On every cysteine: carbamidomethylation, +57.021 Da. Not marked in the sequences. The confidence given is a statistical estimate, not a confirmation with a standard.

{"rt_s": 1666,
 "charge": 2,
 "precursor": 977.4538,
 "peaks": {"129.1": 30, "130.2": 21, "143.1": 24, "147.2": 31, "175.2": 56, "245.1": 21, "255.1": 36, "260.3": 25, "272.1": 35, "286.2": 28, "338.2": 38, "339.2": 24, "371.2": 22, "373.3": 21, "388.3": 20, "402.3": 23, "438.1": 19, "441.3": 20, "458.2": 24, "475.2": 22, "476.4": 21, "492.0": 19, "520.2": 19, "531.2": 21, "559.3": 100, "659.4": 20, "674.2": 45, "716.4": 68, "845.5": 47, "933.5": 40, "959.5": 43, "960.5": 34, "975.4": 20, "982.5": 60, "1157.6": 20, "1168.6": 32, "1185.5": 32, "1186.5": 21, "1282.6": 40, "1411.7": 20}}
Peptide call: GIDEQENWHEGKENIR
Match confidence: 0.99
Modifications: none; Chemical formula: C82H124N26O30; Share of listed intensity explained: 36%; Backbone bonds with an ion: 11 of 15; Termini: one end was not made by the enzyme
Fragment matches: a2 143.1 | y1 175.2 | b3 286.2 | y3 402.3 | y8(2+) 492.0 | y4 531.2 | y5 659.4 | y6 716.4 | y7 845.5 | y8 982.5 | y9 1168.6 | y10 1282.6 | y11 1411.7

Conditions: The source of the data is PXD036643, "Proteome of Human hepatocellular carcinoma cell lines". Sample organism: Homo sapiens. Experimental condition: run type: fraction series; strain: HCCLM3; material: cultured cells; health: hepatocellular carcinoma; medium: DMEM with 10% fetal bovine serum; extract: whole-cell lysate tryptic peptides, high-pH reversed-phase fractionated; fraction: 1. The proteins had been digested by trypsin. MS2 spectra: HCD, acquired on Q Exactive HF. Fragments were measured at unit resolution, so match them within 0.5 m/z.